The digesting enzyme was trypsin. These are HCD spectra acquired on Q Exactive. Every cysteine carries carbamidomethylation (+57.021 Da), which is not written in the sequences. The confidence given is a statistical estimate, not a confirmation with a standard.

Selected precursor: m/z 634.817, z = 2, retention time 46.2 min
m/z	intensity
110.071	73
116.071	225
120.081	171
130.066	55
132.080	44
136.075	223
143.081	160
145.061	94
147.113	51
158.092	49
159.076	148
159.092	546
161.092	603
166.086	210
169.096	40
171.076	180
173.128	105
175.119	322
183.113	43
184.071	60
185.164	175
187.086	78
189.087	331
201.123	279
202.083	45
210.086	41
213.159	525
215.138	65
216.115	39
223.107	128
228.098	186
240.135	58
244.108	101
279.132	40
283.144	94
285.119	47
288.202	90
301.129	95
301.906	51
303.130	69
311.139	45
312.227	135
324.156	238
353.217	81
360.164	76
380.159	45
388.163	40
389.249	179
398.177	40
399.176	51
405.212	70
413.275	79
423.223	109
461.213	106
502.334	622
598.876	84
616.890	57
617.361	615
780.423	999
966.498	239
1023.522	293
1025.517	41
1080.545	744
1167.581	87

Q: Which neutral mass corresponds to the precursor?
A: Subtract 1.00728 from the m/z and multiply the result by 2: 1267.619 Da.

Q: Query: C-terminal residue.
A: R (arginine).

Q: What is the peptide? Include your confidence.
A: {"TSGGWYDLTLR": "near certain"}

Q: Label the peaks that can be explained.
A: 780.423 (y6), 1080.545 (y9), 502.334 (y4), 617.361 (y5), 161.092 (a2), 159.092 (immonium W), 189.087 (b2), 175.119 (y1), 1023.522 (y8), 966.498 (y7), 136.075 (immonium Y), 228.098 (b3-H2O), 171.076 (b2-H2O), 389.249 (y3), 244.108 (internal-GW), 301.129 (internal-GGW), 145.061 (internal-SG), 288.202 (y2), 1167.581 (y10), 303.130 (b4), 215.138 (internal-LT), 184.071 (internal-SGG-H2O), 158.092 (y1-NH3), 285.119 (b4-H2O), 202.083 (internal-SGG), 388.163 (internal-SGGW), 216.115 (internal-GW-CO)

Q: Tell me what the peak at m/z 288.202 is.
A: Ion y2 is the peak at m/z 288.202: the last 2 residues (LR), charge 1+.

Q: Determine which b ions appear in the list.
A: b2 and b4.

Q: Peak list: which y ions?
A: y1, y2, y3, y4, y5, y6, y7, y8, y9 and y10.

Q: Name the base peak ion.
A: The peak at m/z 780.423 is y6: the last 6 residues (YDLTLR), charge 1+.